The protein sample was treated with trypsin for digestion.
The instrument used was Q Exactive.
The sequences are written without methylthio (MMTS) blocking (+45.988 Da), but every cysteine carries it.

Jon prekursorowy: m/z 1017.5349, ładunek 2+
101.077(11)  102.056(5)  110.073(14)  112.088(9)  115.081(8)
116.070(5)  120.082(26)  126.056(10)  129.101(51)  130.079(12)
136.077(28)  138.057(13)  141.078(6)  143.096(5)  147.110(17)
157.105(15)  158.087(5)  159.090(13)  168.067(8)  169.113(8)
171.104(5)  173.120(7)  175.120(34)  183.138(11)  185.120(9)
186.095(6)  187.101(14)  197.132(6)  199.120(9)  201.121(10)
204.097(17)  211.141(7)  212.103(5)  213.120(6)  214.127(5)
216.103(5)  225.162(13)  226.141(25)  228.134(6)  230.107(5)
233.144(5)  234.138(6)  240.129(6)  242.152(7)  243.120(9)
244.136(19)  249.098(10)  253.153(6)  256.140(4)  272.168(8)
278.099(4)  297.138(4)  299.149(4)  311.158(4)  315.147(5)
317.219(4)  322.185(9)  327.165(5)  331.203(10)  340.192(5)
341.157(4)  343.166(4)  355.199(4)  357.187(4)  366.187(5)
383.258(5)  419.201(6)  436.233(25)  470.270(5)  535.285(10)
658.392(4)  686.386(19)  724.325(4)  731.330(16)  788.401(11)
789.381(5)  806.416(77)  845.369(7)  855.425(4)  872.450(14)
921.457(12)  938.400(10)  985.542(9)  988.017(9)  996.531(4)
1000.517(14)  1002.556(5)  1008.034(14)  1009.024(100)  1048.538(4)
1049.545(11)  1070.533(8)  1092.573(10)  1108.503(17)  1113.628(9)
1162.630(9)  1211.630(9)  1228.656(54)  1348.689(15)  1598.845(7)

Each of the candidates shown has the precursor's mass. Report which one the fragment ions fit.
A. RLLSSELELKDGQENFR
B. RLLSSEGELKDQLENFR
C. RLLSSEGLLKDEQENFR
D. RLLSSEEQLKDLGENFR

RLLSSEGELKDQLENFR, option B.

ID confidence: firm, 99%
Matched peaks:
175.120  y1+
322.185  y2+
436.233  y3+
806.416  y6+
921.457  y7+
1049.545  y8+
1162.630  y9+
1348.689  y11+
686.386  b6+
872.450  b8+
985.542  b9+
1113.628  b10+
1228.656  b11+
1598.845  b14+
419.201  y3-NH3+
788.401  y6-H2O+
789.381  y6-NH3+
855.425  b8-NH3+
1211.630  b11-NH3+
658.392  a6+
1009.024  p-NH3++
102.056  imm(E)
112.088  imm(R-NH3)
120.082  imm(F)